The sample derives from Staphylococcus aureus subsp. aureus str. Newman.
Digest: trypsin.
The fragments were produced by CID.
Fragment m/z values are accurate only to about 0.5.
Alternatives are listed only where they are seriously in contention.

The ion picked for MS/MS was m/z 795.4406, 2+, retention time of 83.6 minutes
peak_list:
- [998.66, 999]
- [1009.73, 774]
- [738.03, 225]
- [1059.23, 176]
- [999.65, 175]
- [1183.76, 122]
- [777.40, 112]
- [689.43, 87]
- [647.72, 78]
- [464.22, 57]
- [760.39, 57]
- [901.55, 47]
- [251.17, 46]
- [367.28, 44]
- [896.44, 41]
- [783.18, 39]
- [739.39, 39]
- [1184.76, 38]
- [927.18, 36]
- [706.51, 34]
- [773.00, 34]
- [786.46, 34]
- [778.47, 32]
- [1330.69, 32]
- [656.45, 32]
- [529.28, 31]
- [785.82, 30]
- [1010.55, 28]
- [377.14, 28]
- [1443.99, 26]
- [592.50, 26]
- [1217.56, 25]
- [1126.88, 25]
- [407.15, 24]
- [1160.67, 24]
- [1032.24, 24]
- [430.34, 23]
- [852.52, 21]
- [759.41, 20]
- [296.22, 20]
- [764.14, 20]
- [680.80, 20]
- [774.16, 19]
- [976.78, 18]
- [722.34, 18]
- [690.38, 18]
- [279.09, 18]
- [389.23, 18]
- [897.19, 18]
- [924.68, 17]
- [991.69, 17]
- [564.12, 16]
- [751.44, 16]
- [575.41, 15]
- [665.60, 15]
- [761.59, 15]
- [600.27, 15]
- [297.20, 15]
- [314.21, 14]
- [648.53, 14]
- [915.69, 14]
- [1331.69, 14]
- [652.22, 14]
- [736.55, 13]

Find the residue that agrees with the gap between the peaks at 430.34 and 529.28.
The difference is 98.94, which corresponds to valine (V), residue mass 99.07.

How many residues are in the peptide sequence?
Residues: 14.

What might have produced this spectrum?
1. DYQGKPLVC[+57.0215]VGILK [99%]

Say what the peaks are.
- y4, 430.34
- y5, 529.28
- y9, 998.66
- y10, 1126.88
- y11, 1183.76
- y12^2+, 656.45
- y13^2+, 738.03
- b3, 407.15
- b4, 464.22
- b10, 1160.67
- b11, 1217.56
- b12, 1330.69
- b13, 1443.99
- b3-18, 389.23
- a2, 251.17
- y6 or b6, 689.43
- prec-18^2+, 786.46
- y9 13C, 999.65
- y11 13C, 1184.76
- b12 13C, 1331.69

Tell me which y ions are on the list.
y4, y5, y9, y10, y11, y12 and y13.